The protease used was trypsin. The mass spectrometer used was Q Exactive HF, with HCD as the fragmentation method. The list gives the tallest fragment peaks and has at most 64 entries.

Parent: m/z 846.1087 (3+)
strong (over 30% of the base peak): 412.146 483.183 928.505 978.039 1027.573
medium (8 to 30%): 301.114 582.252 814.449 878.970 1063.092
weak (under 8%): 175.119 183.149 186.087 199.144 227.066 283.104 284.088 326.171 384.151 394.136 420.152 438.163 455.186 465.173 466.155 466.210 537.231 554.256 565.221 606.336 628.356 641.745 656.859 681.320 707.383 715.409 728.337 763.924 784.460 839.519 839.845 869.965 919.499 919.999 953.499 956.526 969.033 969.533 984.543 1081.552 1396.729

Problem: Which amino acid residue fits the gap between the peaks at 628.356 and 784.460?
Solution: For a gap of 156.104, the match is arginine (R), with residue mass 156.101.

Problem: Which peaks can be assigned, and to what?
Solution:
  978.039 y17²⁺
  483.183 b5
  928.505 y16²⁺
  412.146 b4
  1027.573 y18²⁺
  878.970 y15²⁺
  1063.092 y19²⁺
  582.252 b6
  814.449 y14²⁺
  301.114 internal DGQ
  186.087 internal GQ
  554.256 a6
  394.136 b4-H2O
  384.151 a4
  707.383 y12²⁺
  681.320 b7
  466.155 b5-NH3
  628.356 y5
  969.533 y17-NH3²⁺
  465.173 b5-H2O
  763.924 y13²⁺
  175.119 y1
  455.186 a5
  969.033 y17-H2O²⁺
  919.999 y16-NH3²⁺
  565.221 b6-NH3
  656.859 y11²⁺
  1081.552 y9-NH3
  227.066 b2
  869.965 y15-H2O²⁺
  784.460 y6
  1396.729 y12-NH3
  953.499 y8-NH3
  284.088 b3
  606.336 y10²⁺
  919.499 y16-H2O²⁺
  199.144 internal VV

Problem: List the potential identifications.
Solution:
1) [Gln->pyro-Glu]-QDGQAVVVETLTTIQGERPWLGR [99%]